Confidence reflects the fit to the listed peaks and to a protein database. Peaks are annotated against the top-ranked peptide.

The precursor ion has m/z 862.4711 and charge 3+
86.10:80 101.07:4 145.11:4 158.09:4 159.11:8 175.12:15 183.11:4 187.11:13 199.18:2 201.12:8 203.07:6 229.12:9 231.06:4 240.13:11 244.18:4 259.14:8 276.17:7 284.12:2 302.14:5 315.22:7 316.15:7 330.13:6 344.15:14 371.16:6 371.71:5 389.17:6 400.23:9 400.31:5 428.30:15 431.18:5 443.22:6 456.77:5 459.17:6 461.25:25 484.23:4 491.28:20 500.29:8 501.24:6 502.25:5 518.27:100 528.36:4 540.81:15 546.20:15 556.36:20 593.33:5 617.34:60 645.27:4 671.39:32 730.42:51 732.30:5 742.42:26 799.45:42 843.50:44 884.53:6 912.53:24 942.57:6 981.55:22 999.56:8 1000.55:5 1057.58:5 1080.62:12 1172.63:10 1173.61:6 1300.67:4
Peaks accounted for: Imm-L/I (86.10), Imm-Q (101.07), y1-NH3 (158.09), internal SV-CO (159.11), y1 (175.12), internal LS-H2O (183.11), internal SV (187.11), internal LS (201.12), internal SD (203.07), internal DI (229.12), internal DD (231.06), b1 (244.18), y2-NH3 (259.14), y2 (276.17), internal VSD-H2O (284.12), internal VSD (302.14), b2 (315.22), internal SDI (316.15), internal DDV (330.13), internal DID (344.15), internal SVSD (389.17), a3 (400.31), b3 (428.30), internal SDID (431.18), internal IDDV (443.22), internal DIDD (459.17), y4 (461.25), y5-NH3 (501.24), y5 (518.27), a4 (528.36), b4 (556.36), y6 (617.34), b5 (671.39), y7 (730.42), b6 (742.42), b7 (799.45), y8 (843.50), a8 (884.53), b8 (912.53), y9 (942.57), b9-H2O (981.55), b9 (999.56), b10-H2O (1080.62), y11 (1172.63)
Best hit: [iTRAQ4plex]-VALQDAGLSVSDIDDVILVGGQTR
Confidence in the match: 99%
PTMs: an iTRAQ 4-plex tag on the N-terminus; Molecular formula: C108[13C]3H189N30[15N]O39; Error: +3.3 ppm; Intensity explained: 84%; Bonds covered: 18 of 23; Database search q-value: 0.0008; Measured neutral mass: 2584.391 Da; Order not fixed by the main ion series: V10-I13, G21-Q22

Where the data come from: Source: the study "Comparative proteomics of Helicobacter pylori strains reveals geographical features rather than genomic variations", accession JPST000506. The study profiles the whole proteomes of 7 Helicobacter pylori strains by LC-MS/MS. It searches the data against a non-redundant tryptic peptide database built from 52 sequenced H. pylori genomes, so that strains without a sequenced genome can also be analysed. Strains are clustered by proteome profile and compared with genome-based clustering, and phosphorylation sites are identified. The digest was prepared with trypsin.